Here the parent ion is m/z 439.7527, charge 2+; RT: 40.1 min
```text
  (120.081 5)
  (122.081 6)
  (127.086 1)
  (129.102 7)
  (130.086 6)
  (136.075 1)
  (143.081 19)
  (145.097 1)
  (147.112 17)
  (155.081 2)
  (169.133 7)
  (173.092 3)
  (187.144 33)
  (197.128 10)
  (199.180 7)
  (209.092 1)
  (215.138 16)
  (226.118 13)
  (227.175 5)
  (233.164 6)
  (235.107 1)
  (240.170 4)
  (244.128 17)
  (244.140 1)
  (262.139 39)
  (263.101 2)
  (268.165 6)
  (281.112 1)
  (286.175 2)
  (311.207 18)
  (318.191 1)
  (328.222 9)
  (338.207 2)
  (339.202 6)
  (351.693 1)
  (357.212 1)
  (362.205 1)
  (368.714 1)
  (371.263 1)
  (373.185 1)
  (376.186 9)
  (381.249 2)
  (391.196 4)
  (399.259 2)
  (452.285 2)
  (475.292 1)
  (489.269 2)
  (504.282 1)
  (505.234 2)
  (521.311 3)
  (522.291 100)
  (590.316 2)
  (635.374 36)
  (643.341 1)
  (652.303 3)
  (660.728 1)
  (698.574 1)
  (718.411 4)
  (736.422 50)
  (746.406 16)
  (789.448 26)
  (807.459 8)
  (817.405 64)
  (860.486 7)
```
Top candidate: AATIIFDK
Confidence in the match: almost certain
Mods: none
Explained intensity: 76%
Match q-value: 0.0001
Measured neutral mass: 877.491 Da
Residues the ladder does not order: I5-F6
Ion assignments: 147.112: y1, 262.139: y2, 522.291: y4, 635.374: y5, 318.191: y5++, 736.422: y6, 368.714: y6++, 807.459: y7, 143.081: b2, 244.128: b3, 357.212: b4, 129.102: y1-H2O, 130.086: y1-NH3, 391.196: y3-H2O, 504.282: y4-H2O, 718.411: y6-H2O, 789.448: y7-H2O, 226.118: b3-H2O, 339.202: b4-H2O, 452.285: b5-H2O, 145.097: int AT-CO, 155.081: int AT-H2O, 173.092: int AT, 187.144: int TI-CO, 197.128: int TI-H2O, 199.180: int II-CO, 215.138: int TI, 227.175: int II, 235.107: int FD-CO, 263.101: int FD, 268.165: int ATI-H2O, 286.175: int ATI, 328.222: int TII, 376.186: int IFD, 399.259: int ATII, 475.292: int TIIF, 489.269: int IIFD, 120.081: imm(F)

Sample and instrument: Sample from Staphylococcus aureus. The sample: extract: insoluble protein fraction, trypsin digest. Proteins were digested with trypsin. Measurements were performed with Q Exactive as the instrument.